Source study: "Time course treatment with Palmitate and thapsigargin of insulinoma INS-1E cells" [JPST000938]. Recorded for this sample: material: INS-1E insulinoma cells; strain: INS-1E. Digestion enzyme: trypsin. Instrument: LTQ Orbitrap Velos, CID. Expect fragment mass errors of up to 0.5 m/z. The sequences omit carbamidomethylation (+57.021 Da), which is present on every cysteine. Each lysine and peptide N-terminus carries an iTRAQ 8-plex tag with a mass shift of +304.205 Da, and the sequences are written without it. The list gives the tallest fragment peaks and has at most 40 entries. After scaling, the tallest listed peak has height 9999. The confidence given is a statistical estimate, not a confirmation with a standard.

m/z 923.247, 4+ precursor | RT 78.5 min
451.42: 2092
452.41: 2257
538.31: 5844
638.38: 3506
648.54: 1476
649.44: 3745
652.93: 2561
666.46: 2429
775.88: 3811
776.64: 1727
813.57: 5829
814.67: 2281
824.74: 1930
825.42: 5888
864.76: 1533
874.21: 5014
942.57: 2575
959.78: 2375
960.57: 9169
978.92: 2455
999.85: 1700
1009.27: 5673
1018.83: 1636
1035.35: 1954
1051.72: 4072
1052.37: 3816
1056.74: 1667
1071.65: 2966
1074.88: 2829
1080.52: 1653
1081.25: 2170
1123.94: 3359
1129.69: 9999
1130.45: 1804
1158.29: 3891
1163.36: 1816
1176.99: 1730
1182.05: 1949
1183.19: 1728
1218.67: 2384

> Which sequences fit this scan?
FADEGTVVKREDIQQFFEEFQSK (99%)

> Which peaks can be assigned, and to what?
y1 (451.42) | y2 (538.31) | y3 (666.46) | y4 (813.57) | y5 (942.57) | y6 (1071.65) | y7 (1218.67) | y21³⁺ (1056.74) | b1 (452.41) | b3 (638.38) | b12²⁺ (978.92) | b12³⁺ (652.93) | b13²⁺ (1035.35) | b15²⁺ (1163.36) | b15³⁺ (775.88) | b17³⁺ (874.21) | b20³⁺ (1009.27) | b21³⁺ (1051.72) | y3-H2O (648.54) | y3-NH3 (649.44) | y22³⁺ or b22³⁺ (1080.52) | y4 iso1 (814.67)

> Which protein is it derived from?
Putative E3 ubiquitin-protein ligase UBR7 (Ubr7, F7F1G3, Rattus norvegicus), residues 410 to 432.